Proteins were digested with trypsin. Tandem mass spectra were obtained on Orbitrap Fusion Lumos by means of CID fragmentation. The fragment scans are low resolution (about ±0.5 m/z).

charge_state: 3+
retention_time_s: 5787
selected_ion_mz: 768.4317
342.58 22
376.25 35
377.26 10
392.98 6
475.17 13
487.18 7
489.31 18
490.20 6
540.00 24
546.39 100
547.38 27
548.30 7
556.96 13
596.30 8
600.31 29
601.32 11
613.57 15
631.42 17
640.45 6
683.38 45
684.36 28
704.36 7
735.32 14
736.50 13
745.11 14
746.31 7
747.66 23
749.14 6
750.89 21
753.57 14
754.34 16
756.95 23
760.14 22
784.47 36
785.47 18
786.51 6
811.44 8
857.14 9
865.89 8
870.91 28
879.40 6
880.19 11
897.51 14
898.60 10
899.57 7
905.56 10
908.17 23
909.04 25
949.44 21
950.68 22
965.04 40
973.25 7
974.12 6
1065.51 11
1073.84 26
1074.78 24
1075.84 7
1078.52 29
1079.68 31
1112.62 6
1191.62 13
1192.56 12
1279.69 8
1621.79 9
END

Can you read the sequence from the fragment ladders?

The precursor ion at m/z 768.4317 carries charge 3+, so its neutral mass is 2302.273 Da.

Here is the y series, read from the C-terminus and starting from water plus a proton (19.018):
y1 376.25: +357.23 = K(+229.16)
y2 489.31: +113.06 = L/I
y3 546.39: +57.08 = G
y4 683.38: +136.99 = H
y5 784.47: +101.09 = T
y6 897.51: +113.04 = L/I
y8 1112.62: +215.11 = tentatively N + T, or Q + S, order unknown
What is left from the last y ion to MH+: 1190.66 = an open gap

b ions, from the N-terminus, starting at a proton (1.007):
b2 487.18: +486.17 = tentatively A + W, or C(+57.02) + P, or E + Q, or R + T, after taking off the terminal +229.16, order unknown
b3 600.31: +113.13 = L/I
b5 949.44: +349.13 = tentatively W + Y, order unknown
b6 1078.52: +129.08 = E
b7 1191.62: +113.10 = L/I

That gives (486.17 Da)L(349.13 Da)EL(215.11 Da)LTHGLK[+229.1629]; these steps do not settle the rest. Each L may be isoleucine.

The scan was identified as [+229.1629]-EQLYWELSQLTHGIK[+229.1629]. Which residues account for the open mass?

[+229.1629]-EQ weighs 486.264, for the gap of 486.17.
YW weighs 349.143, for the gap of 349.13.
SQ weighs 215.091, for the gap of 215.11.
Peptide mass: 2302.273 Da (calculated).

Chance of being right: 99%
Fragment matches:
342.58 y7(3+) or y4(2+)
376.25 y1
377.26 y1 iso1
392.98 y5(2+)
475.17 b5(2+)
487.18 b2
489.31 y2
490.20 y2 iso1
546.39 y3
547.38 y3 iso1
556.96 y8(2+)
596.30 b7(2+)
600.31 b3
601.32 b3 iso1
613.57 y9(2+)
683.38 y4
784.47 y5
785.47 y5 iso1
870.91 b12-NH3(2+) or b12-H2O(2+)
879.40 b12(2+)
897.51 y6
898.60 y6 iso1
908.17 b13(2+)
909.04 y13(2+)
949.44 b5
973.25 y14(2+)
1078.52 b6
1112.62 y8
1191.62 b7